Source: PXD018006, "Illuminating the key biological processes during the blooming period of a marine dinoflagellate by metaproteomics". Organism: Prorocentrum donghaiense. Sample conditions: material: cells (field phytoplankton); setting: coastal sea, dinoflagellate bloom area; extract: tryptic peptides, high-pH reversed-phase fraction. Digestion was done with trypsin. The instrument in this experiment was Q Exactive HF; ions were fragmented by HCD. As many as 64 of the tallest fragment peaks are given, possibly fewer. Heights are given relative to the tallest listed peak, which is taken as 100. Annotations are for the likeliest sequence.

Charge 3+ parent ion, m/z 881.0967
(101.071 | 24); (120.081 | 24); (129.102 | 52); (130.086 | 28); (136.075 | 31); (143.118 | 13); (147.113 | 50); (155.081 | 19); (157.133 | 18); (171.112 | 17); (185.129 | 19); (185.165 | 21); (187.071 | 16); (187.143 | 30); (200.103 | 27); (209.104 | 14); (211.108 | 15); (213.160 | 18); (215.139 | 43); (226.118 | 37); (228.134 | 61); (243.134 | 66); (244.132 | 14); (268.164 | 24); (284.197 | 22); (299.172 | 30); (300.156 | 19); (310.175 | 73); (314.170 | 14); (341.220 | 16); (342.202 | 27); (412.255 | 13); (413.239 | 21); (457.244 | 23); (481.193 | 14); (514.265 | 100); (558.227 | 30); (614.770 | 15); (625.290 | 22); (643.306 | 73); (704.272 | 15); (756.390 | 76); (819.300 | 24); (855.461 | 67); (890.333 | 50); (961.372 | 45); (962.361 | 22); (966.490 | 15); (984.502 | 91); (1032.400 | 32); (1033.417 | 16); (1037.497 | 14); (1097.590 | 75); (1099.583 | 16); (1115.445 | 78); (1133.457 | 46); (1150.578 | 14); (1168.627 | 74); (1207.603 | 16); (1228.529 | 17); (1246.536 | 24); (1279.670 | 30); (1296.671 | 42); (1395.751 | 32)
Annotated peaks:
- y1 +K, 147.113
- y2 +Y, 310.175
- y3 +F, 457.244
- y4 +G, 514.265
- y5 +E, 643.306
- y6 +L, 756.390
- y7 +V, 855.461
- y8 +E, 984.502
- y9 +I, 1097.590
- y10 +A, 1168.627
- y11 +Q, 1296.671
- y12 +V, 1395.751
- b6, 704.272
- b7 +D, 819.300
- b8 +A, 890.333
- b9 +A, 961.372
- b9^2+, 481.193
- b10 +A, 1032.400
- b11 +T, 1133.457
- b12 +I, 1246.536
- y1-H2O, 129.102
- y1-NH3, 130.086
- y5-H2O, 625.290
- y8-H2O, 966.490
- b11-H2O, 1115.445
- b11-H2O^2+, 558.227
- b12-H2O, 1228.529
- b12-H2O^2+, 614.770
- int(AI-CO), 157.133
- int(AI), 185.129
- int(IV-CO), 185.165
- int(DA), 187.071
- int(TI-CO), 187.143
- int(QA), 200.103
- int(IV), 213.160
- int(TI), 215.139
- int(VQ), 228.134
- int(IE), 243.134
- int(VQA), 299.172
- int(LEG), 300.156
- int(AIE), 314.170
- int(IVQ), 341.220
- int(IEV), 342.202
- int(IVQA), 412.255
- int(AIEV), 413.239
- immonium Q, 101.071
- immonium F, 120.081
- immonium Y, 136.075
Proposed sequence: TDKDDEDAAATIVQAIEVLEGFYK (prob. 99%)
Modified residues: none | Explained intensity: 86% | Backbone bonds with an ion: 18 of 23 | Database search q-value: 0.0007 | Residues the ladder does not order: T1-E6